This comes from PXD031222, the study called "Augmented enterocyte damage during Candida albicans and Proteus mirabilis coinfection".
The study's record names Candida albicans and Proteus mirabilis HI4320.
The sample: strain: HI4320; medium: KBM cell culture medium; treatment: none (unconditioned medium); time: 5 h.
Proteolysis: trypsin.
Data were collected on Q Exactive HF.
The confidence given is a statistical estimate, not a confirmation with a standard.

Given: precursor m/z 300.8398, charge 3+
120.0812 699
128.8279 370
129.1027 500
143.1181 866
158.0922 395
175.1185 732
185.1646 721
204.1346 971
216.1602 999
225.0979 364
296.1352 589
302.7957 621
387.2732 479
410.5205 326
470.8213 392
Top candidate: SHALFLGR
Reliability: probable, 90%
Mods: none; Precursor mass error: -0.2 ppm; Share of listed intensity explained: 31%; Cleavages seen: 3 of 7; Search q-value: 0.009; Protein's organism: Proteus mirabilis; Observed mass: 899.498 Da; Order taken from the database: S1-H2, L4-G7
Peak annotations:
Imm-F	120.0812
y1-NH3	158.0922
y1	175.1185
b2	225.0979
b3	296.1352